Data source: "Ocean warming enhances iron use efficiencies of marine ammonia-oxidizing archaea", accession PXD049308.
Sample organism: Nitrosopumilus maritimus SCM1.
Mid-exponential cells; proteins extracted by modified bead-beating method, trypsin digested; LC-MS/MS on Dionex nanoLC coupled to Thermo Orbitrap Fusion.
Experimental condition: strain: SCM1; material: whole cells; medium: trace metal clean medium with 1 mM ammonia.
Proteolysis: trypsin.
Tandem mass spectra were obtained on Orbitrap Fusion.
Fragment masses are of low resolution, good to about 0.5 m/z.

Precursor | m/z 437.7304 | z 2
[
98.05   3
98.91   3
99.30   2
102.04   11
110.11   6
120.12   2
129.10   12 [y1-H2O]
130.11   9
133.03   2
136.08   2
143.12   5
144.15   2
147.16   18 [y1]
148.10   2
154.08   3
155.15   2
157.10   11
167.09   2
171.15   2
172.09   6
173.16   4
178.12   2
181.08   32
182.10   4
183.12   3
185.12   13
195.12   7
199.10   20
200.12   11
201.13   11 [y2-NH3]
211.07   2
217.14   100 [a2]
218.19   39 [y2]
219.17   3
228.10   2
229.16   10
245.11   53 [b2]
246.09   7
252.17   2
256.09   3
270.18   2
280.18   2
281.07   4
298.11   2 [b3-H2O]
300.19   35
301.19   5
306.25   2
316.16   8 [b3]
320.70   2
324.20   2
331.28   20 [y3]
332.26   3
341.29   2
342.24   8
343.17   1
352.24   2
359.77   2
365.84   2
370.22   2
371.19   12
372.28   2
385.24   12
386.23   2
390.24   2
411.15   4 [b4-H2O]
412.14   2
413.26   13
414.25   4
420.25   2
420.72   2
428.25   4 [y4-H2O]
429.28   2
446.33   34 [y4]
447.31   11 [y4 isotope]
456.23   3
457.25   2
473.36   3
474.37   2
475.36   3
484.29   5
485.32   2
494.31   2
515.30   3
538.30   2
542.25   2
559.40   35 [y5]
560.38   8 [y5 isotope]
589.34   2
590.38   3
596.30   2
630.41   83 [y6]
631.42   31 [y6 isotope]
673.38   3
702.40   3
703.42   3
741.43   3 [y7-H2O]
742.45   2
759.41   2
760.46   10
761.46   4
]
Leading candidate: DEAIDLAK
Conf.: 99%
Alternatives: none in contention
PTMs: none | Bond coverage: 6 of 7 | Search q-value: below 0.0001 | Order taken from the database: D1-E2